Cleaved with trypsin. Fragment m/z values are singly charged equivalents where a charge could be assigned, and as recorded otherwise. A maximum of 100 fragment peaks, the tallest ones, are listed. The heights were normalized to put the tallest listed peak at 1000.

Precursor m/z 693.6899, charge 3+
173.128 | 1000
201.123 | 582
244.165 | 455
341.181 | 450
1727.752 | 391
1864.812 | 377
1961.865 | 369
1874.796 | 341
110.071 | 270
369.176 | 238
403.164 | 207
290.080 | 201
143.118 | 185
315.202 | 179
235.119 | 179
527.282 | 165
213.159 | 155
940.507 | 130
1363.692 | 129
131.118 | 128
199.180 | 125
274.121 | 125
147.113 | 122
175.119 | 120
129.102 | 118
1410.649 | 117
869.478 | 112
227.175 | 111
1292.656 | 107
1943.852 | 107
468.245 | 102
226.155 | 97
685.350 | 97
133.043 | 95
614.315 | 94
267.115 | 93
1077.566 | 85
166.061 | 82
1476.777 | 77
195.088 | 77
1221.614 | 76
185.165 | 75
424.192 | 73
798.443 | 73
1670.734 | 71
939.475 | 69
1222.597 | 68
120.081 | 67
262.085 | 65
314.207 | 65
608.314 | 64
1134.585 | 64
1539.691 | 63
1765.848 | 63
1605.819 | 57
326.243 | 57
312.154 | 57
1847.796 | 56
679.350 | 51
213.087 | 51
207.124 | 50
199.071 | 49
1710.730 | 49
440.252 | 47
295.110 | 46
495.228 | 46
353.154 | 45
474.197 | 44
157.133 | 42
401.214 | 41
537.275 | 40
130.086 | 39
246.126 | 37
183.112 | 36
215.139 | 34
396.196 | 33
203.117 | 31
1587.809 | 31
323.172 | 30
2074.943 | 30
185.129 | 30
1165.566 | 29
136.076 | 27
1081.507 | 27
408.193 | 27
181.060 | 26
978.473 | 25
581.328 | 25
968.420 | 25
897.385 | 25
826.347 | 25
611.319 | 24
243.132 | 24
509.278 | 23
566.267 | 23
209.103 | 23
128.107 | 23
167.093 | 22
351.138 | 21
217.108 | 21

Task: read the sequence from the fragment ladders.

With m/z 693.6899 and charge 3+, the precursor has a neutral mass of 2078.048 Da.

The y-ion series, read from the C-terminus, with a start of 19.018 (water plus a proton):
y1 147.113: +128.095 = K
y2 244.165: +97.052 = P
y3 315.202: +71.037 = A
y5 527.282: +212.080 = a mass that would fit D + P
y6 614.315: +87.033 = S
y7 685.350: +71.035 = A
y9 869.478: +184.128 = a mass that would fit A + L/I
y10 940.507: +71.029 = A
y11 1077.566: +137.059 = H
y12 1134.585: +57.019 = G
y13 1221.614: +87.029 = S
y14 1292.656: +71.042 = A
y15 1363.692: +71.036 = A
y16 1476.777: +113.085 = L/I
y17 1605.819: +129.042 = E
y18 1765.848: +160.029 = C(+57.02)
Beyond the last y ion, up to the whole peptide (MH+): 313.21 = a gap of unknown composition

The b-ion series, read from the N-terminus, with a start of 1.007 (one proton):
b2 201.123: +200.116 = a mass that would fit L/I + S, or T + V
b3 314.207: +113.084 = L/I

Result: [200.116 Da]LC(cam)ELAASGHA[184.128 Da]AS[212.080 Da]APK, incomplete where a mass is shown. L stands for leucine or isoleucine, which have the same mass.

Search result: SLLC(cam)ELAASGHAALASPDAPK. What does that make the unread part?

- SL: calculated 200.116, observed 200.116
- AL: calculated 184.121, observed 184.128
- PD: calculated 212.080, observed 212.080
Its calculated mass is 2078.047 Da, and the precursor gives 2078.048.

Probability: 99%
Peaks accounted for: imm(H) 110.071 | y1-H2O 129.102 | y1-NH3 130.086 | imm(C(cam)) 133.043 | y1 147.113 | a2 173.128 | b2-H2O 183.112 | b2 201.123 | y2-H2O 226.155 | y2 244.165 | b3 314.207 | y3 315.202 | ASGH internal 353.154 | LC(cam)E internal 403.164 | C(cam)ELA internal 474.197 | y5 527.282 | y13 2+ 611.319 | y6 614.315 | y7 685.350 | y9 869.478 | y10 940.507 | y11 1077.566 | y12 1134.585 | y13 1221.614 | y14 1292.656 | y15 1363.692 | y16 1476.777 | y17-H2O 1587.809 | y17 1605.819 | y18 1765.848